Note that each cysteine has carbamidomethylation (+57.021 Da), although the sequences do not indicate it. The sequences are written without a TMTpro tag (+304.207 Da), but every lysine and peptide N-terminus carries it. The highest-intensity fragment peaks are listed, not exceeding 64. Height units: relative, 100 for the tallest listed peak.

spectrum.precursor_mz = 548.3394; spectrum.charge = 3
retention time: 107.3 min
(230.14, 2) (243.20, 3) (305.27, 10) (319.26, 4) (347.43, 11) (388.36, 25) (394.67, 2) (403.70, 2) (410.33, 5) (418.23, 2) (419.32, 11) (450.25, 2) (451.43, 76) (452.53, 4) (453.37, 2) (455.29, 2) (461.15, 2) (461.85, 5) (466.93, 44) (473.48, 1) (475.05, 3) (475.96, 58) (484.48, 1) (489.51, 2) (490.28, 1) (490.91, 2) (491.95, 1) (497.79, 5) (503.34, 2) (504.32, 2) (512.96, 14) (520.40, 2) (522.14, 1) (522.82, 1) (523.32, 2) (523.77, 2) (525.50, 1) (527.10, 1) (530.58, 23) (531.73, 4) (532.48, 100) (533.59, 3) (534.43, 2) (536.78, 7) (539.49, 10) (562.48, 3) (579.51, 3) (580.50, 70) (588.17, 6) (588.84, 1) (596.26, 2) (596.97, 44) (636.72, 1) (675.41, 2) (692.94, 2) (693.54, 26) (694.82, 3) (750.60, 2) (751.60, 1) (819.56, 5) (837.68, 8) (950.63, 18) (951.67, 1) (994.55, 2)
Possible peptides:
1. LAFNSLLEK (strong)
PTMs: only the fixed ones | Elemental formula: C64[13C]14H129N13[15N]4O20 | Calculated monoisotopic mass: 1641.9951 Da | Precursor error: +0.8 ppm | Intensity explained: 72% | Backbone bonds with an ion: 4 of 8
Interpreted peaks: 347.43 (y3++); 410.33 (b5-H2O++); 419.32 (b5++); 451.43 (y1); 452.53 (y1 13C); 466.93 (b6-H2O++); 475.96 (b6++); 532.48 (b7++); 562.48 (y2-H2O); 580.50 (y2); 596.97 (b8++); 693.54 (y3); 819.56 (b5-H2O); 837.68 (b5); 950.63 (b6); 951.67 (b6 13C)

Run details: The sample originates from Mus musculus. Conditions of this sample: material: retina; mixed conditions: nine mouse strains at 4, 12 and 18 months, both sexes, plus pooled carrier channel. The enzyme used for digestion was trypsin. The instrument in this experiment was Orbitrap Eclipse; ions were fragmented by CID. Low-resolution MS/MS; allow 0.5 m/z on fragment masses.